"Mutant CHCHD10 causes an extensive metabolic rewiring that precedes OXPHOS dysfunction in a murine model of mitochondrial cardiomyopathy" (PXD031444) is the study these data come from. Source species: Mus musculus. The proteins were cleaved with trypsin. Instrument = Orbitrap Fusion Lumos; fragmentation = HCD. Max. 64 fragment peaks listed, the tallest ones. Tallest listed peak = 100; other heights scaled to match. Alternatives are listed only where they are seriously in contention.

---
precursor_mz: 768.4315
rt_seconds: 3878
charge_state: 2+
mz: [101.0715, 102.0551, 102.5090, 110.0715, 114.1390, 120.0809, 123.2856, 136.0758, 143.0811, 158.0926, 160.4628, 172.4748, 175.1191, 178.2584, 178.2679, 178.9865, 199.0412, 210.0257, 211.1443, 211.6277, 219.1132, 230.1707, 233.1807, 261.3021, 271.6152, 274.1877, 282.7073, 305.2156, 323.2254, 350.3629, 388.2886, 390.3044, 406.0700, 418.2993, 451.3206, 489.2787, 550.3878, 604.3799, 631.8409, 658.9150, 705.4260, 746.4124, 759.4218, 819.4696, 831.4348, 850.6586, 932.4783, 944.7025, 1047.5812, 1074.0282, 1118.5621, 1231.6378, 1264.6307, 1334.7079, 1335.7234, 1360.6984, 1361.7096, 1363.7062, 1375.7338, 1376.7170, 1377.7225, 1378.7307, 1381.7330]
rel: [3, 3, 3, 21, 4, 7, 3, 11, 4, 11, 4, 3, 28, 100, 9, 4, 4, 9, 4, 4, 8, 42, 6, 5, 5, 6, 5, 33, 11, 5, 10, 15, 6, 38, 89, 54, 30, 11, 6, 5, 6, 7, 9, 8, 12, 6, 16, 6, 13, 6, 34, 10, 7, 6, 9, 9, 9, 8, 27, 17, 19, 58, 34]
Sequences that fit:
1) [TMTpro]-LWTGGLDNTVR, high
Elemental formula: C62[13C]7H111N17[15N]2O20
Monoisotopic mass: 1534.8428 Da
Precursor mass error: +3.7 ppm
Share of listed intensity explained: 30%
Bond coverage: 7 of 10
Residues the ladder does not order: L6-D7, N8-T9
Peak labels:
y1-NH3: 158.0926
y1: 175.1191
y2: 274.1877
cleaved tag: 305.2156
a1: 390.3044
b1: 418.2993
y4: 489.2787
b2: 604.3799
b3: 705.4260
prec-H2O^2: 759.4218
b5: 819.4696
y8: 831.4348
y9: 932.4783
b7: 1047.5812
y10: 1118.5621